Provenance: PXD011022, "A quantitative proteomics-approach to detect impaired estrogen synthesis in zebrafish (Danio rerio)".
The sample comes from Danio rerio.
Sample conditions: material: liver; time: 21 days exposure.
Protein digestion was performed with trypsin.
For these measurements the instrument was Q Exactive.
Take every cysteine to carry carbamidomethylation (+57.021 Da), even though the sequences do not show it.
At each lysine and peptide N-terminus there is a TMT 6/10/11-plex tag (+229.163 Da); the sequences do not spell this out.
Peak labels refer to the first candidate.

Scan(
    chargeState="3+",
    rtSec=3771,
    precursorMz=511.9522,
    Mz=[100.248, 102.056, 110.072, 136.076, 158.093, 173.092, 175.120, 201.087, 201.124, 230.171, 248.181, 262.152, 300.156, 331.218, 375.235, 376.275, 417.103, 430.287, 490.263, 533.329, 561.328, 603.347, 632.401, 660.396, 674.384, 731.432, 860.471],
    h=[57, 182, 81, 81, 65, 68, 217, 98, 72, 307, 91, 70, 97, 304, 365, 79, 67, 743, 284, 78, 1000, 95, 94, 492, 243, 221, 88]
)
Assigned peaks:
imm. E 102.056
y1-NH3 158.093
AE-CO internal 173.092
y1 175.120
AE internal 201.087
IS internal 201.124
cleaved tag 230.171
y2 262.152
VAE internal 300.156
b1 331.218
y3 375.235
b2 430.287
y4 490.263
a3 533.329
b3 561.328
y5 603.347
a4 632.401
b4 660.396
y6 674.384
b5 731.432
b6 860.471
Proposed peptides: {"TVMVAEALDISR": 0.99}
PTMs: only the fixed ones; Theoretical neutral mass: 1532.8435 Da; Precursor mass error: -5.7 ppm; Share of listed intensity explained: 92%; Bonds covered: 11 of 11; From protein: Succinate--CoA ligase [GDP-forming] subunit beta, mitochondrial (suclg2, F1R7X5); Taxon: Danio rerio; Order taken from the database: none